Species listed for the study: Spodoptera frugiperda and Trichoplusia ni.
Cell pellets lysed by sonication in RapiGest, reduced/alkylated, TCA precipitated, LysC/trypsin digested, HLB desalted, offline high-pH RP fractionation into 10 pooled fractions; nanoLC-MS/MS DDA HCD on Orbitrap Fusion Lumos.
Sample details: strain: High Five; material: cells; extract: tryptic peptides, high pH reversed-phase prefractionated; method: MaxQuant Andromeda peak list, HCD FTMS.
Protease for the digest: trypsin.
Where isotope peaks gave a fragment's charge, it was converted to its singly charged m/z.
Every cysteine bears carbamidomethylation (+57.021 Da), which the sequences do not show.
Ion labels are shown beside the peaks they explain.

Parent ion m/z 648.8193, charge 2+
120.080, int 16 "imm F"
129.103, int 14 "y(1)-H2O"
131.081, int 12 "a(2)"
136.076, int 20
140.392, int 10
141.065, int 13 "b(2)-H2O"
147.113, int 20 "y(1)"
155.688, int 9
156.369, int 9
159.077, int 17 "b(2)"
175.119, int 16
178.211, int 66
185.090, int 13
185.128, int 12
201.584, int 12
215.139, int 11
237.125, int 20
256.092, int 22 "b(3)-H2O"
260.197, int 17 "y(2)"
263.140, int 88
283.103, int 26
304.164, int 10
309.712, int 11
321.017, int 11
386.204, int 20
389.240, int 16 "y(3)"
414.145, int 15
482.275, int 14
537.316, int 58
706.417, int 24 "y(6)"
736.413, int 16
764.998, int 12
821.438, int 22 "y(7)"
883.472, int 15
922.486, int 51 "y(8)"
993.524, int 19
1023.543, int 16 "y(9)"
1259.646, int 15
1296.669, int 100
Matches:
  ASDTTDAFVEIK, probability 99%
Chemical formula: C56H89N13O22
Calculated mass: 1295.6245 Da
Mass error: -0.4 ppm
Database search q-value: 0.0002
Observed mass: 1295.624 Da
Order not fixed by the main ion series: A1-S2, A7-V9